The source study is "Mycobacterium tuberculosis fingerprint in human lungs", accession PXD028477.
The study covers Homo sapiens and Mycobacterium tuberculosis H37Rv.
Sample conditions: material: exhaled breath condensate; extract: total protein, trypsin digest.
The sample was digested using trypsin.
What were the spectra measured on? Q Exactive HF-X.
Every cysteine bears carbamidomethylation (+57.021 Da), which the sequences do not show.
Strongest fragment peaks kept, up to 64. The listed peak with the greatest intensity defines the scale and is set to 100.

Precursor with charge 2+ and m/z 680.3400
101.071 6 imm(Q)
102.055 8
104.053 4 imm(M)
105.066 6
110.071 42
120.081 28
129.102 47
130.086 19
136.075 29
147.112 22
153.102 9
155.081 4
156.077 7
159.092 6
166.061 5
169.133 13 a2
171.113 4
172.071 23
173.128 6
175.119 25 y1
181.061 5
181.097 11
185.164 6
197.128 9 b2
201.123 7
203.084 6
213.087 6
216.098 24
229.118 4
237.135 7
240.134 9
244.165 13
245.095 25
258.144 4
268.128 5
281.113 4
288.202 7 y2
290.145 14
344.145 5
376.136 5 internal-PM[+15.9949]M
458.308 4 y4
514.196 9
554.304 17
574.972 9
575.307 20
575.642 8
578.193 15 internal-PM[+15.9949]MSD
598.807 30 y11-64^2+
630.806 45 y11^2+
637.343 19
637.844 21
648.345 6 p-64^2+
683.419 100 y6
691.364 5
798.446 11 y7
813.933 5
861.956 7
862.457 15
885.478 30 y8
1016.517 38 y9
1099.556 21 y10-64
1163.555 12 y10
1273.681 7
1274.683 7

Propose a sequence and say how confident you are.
{"VPM[+15.9949]MSDPQAVLR": "confident, 98%"}

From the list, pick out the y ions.
y1, y2, y4, y6, y7, y8, y9, y10 and y11.